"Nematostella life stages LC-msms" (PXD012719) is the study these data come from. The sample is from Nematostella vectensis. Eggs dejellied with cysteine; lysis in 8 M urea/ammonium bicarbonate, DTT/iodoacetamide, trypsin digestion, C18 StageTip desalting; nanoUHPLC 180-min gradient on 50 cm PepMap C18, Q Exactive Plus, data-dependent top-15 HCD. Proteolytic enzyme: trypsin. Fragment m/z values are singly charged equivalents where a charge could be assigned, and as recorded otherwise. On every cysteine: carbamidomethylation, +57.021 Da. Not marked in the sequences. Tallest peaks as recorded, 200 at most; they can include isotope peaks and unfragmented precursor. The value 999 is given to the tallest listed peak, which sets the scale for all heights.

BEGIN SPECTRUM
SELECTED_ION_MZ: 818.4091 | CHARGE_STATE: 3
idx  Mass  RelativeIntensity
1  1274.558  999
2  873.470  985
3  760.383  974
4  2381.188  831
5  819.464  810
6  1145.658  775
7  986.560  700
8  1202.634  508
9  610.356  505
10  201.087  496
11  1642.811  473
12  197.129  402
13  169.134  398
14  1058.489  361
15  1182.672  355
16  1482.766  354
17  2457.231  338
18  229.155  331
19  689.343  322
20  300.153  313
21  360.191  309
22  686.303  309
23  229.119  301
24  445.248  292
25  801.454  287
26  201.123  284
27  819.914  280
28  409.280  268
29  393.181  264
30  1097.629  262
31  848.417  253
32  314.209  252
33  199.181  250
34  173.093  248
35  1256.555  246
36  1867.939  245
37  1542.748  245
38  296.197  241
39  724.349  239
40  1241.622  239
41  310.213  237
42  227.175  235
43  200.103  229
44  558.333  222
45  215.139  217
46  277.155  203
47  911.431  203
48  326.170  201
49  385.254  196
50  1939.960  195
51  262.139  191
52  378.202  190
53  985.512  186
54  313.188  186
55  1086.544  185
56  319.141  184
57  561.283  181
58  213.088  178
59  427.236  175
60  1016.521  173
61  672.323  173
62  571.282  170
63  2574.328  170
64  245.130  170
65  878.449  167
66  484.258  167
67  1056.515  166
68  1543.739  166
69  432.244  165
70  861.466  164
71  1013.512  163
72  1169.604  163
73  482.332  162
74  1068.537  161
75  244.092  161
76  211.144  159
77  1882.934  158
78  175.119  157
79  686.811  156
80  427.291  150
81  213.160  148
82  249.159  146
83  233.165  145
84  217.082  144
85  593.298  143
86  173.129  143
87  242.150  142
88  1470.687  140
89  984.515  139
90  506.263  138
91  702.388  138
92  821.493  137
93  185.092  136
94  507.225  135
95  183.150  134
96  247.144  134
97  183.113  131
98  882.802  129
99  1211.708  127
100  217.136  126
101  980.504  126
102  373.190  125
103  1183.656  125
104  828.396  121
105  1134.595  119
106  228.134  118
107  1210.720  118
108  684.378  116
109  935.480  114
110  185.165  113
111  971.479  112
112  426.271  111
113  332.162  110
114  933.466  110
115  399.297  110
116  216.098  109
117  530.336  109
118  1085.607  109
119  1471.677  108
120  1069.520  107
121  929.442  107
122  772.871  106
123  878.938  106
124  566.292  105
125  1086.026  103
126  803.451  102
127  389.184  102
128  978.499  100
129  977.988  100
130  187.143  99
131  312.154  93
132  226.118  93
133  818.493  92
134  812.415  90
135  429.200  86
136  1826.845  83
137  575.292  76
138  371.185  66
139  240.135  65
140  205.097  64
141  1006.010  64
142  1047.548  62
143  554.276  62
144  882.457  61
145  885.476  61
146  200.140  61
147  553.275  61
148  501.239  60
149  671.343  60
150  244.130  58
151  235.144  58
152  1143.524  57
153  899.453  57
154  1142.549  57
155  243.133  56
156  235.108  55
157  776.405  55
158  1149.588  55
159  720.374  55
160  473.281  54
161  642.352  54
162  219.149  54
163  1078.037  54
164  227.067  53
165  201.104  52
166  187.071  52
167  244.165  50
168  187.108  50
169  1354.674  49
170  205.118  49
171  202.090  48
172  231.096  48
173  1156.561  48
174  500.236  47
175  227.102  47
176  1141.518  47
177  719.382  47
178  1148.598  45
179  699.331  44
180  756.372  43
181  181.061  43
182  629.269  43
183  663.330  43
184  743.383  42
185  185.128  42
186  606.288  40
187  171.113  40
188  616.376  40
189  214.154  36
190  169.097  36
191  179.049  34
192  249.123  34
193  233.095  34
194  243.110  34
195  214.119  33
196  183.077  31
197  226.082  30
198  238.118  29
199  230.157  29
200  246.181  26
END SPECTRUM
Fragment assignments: 173.093: a2; 183.077: b2-H2O; 201.087: b2; 202.090: b2 isotope; 244.130: y2-H2O; 262.139: y2; 300.153: b3; 360.191: y6++; 429.200: b4; 500.236: b5; 507.225: y4; 571.282: b6; 606.288: y5; 699.331: b7; 719.382: y6; 812.415: b8; 848.417: y7; 933.466: y17-NH3++; 1056.515: y9; 1068.537: y20-H2O++; 1169.604: y10; 1354.674: y12-NH3; 1542.748: y14; 1543.739: y14 isotope; 1882.934: y17
Ranked matches:
1. AEVEAAQIVGNMALAHELVMNDK (prob. 90%)
Mods: none
Chemical formula: C104H173N29O35S2
Calculated monoisotopic mass: 2452.2090 Da
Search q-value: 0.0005
From protein: T-complex protein 11-like protein 1 (NEMVEDRAFT_v1g241427, A7RXT1)
Location: 17-39
Taxon: Nematostella vectensis
Order taken from the database: A1-E2, G10-A13, A15-H16, M20-N21, D22-K23